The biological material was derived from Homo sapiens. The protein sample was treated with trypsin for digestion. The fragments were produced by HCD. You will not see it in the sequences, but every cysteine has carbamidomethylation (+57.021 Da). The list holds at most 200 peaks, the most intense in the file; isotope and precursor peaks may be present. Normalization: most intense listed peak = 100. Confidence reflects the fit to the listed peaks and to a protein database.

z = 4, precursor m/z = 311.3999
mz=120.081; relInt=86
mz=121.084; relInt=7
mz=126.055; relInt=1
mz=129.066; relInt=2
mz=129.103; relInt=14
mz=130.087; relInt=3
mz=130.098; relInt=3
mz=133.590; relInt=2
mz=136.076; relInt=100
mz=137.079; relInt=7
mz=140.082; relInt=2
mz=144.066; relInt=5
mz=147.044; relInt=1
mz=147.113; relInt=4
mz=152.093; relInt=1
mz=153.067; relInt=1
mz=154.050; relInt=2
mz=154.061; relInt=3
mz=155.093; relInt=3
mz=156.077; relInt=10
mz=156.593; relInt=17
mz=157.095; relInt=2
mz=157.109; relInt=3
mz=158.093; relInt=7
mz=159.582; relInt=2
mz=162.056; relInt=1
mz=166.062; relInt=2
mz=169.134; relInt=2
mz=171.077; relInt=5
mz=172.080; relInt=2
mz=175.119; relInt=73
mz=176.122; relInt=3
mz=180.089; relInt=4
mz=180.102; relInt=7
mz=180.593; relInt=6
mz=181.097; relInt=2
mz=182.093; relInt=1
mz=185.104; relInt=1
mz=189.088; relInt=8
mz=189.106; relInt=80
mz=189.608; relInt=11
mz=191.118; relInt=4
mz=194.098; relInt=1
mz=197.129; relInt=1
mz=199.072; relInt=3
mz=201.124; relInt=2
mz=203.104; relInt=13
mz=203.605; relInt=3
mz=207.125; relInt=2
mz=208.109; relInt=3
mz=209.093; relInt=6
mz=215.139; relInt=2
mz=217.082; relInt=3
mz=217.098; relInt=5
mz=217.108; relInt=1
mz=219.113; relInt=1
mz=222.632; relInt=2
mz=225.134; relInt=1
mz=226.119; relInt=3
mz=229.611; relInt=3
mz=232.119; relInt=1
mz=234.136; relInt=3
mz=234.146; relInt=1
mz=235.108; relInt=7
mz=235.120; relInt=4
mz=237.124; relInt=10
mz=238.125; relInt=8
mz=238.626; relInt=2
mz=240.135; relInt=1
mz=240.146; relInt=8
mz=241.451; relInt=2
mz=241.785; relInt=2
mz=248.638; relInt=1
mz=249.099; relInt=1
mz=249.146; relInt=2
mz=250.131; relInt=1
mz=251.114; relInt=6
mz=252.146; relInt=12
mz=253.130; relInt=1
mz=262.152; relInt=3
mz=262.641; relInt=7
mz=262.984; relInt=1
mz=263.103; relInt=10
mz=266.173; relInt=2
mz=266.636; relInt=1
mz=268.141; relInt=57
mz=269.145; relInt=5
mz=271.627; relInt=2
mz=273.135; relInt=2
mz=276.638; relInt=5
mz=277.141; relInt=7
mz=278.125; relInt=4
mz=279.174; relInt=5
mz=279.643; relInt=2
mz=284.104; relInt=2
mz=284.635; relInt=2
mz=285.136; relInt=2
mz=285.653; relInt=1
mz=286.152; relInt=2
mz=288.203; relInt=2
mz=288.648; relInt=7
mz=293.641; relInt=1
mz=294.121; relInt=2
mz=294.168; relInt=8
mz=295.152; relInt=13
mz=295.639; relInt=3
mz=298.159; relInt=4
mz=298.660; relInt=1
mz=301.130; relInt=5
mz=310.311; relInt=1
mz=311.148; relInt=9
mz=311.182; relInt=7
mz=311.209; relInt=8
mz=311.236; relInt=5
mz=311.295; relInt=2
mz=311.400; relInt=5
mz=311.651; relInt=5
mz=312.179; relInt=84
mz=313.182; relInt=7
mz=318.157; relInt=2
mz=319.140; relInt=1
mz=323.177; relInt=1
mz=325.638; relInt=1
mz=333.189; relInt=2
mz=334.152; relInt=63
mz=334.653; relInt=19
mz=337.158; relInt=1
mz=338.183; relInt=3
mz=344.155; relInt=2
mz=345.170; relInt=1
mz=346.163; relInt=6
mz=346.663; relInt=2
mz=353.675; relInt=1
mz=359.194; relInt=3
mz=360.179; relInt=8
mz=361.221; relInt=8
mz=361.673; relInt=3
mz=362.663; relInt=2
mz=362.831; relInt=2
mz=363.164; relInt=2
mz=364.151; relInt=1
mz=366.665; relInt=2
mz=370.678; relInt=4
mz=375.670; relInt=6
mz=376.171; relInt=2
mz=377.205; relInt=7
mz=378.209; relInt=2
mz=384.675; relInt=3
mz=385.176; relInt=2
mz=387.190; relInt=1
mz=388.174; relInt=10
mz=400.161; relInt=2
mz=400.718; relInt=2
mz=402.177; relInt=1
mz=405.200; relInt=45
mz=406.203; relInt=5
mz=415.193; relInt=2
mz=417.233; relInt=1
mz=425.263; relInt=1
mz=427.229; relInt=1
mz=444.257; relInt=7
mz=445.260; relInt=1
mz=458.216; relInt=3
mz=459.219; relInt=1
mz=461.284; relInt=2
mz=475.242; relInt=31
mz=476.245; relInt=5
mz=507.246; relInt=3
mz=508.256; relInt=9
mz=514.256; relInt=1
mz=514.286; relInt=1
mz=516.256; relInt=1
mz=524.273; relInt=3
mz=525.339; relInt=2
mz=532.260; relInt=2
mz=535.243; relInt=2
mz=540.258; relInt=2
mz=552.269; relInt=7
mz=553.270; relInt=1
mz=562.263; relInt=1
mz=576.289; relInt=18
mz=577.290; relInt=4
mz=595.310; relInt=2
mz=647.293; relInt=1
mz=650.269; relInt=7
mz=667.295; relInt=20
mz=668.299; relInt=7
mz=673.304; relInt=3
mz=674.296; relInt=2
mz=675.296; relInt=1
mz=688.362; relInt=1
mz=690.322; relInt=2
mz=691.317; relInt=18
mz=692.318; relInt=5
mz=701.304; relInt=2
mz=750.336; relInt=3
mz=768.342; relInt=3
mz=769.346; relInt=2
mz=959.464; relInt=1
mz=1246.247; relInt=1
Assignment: [Gln->pyro-Glu]-QRHFDTYHR [99%]
Precursor mass error: +1.2 ppm
Backbone bonds with an ion: 7 of 8
Measured neutral mass: 1241.570 Da
Residues the ladder does not order: Q1-R2
Peaks accounted for: 175.12 = y1+, 156.59 = y2++, 475.24 = y3+, 576.29 = y4+, 288.65 = y4++, 691.32 = y5+, 346.16 = y5++, 268.14 = b2+, 405.20 = b3+, 203.10 = b3++, 552.27 = b4+, 276.64 = b4++, 667.30 = b5+, 334.15 = b5++, 768.34 = b6+, 384.68 = b6++, 157.11 = y1-H2O+, 158.09 = y1-NH3+, 294.17 = y2-H2O+, 295.15 = y2-NH3+, 458.22 = y3-NH3+, 229.61 = y3-NH3++, 279.64 = y4-H2O++, 673.30 = y5-H2O+, 674.30 = y5-NH3+, 337.16 = y5-H2O++, 250.13 = b2-H2O+, 251.11 = b2-NH3+, 387.19 = b3-H2O+, 388.17 = b3-NH3+, 194.10 = b3-H2O++, 535.24 = b4-NH3+, 650.27 = b5-NH3+, 325.64 = b5-NH3++, 750.34 = b6-H2O+, 375.67 = b6-H2O++, 240.15 = a2+, 377.21 = a3+, 524.27 = a4+, 311.40 = p++++, 189.09 = internal DT-CO, 199.07 = internal DT-H2O, 217.08 = internal DT, 235.11 = internal FD-CO, 263.10 = internal FD, 273.14 = internal YH-CO, 285.14 = internal HF, 301.13 = internal YH, 364.15 = internal FDT, 400.16 = internal HFD, 402.18 = internal TYH, 120.08 = Imm-F, 136.08 = Imm-Y, 121.08 = Imm-F isotope, 137.08 = Imm-Y isotope, 157.10 = y2++ isotope, 176.12 = y1+ isotope, 203.61 = b3++ isotope, 269.15 = b2+ isotope, 311.65 = p++++ isotope, 334.65 = b5++ isotope, 346.66 = y5++ isotope, 376.17 = b6-H2O++ isotope, 378.21 = a3+ isotope, 385.18 = b6++ isotope, 406.20 = b3+ isotope, 459.22 = y3-NH3+ isotope, 476.25 = y3+ isotope, 553.27 = b4+ isotope, 577.29 = y4+ isotope, 668.30 = b5+ isotope, 675.30 = y5-NH3+ isotope, 692.32 = y5+ isotope, 769.35 = b6+ isotope